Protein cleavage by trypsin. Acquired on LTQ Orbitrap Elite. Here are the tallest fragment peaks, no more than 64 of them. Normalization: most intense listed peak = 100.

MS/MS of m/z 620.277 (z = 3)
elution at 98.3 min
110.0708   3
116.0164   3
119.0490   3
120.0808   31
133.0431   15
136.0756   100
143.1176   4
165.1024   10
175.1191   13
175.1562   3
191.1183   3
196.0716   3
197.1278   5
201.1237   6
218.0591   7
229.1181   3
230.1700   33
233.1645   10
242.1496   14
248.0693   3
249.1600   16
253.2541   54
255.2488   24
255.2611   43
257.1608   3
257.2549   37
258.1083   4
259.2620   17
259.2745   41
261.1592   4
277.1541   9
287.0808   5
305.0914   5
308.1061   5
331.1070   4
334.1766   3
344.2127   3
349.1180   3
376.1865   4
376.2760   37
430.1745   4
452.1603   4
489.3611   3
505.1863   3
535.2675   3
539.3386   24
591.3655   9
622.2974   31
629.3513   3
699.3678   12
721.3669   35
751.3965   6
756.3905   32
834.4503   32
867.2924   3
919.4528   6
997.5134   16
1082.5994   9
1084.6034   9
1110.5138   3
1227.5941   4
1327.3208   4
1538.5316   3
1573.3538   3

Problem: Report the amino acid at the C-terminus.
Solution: That is lysine (K).

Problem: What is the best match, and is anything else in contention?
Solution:
  FC[+57.0215]GSAGC[+57.0215]SLYGC[+57.0215]YK[+229.1629], 0.99

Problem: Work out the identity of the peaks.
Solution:
y1 +K[+229.1629]	376.2760
y2 +Y	539.3386
y3 +C[+57.0215]	699.3678
y4 +G	756.3905
y5 +Y	919.4528
b2 +FC[+57.0215]	308.1061
b4 +GS	452.1603
b5-H2O	505.1863
internal C[+57.0215]GS-H2O	287.0808
internal C[+57.0215]GS	305.0914
internal LYG	334.1766
immonium F	120.0808
immonium C(cam)	133.0431
immonium Y	136.0756
tag ion	230.1700

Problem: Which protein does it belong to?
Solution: Myticin C (mync_MYTGA, A7DWX0), residues 33 to 46 (not unique: other genes encoding it, 34).

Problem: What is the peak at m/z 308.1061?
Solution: The peak at m/z 308.1061 comes from b2, that is, the first 2 residues (FC), charge 1+.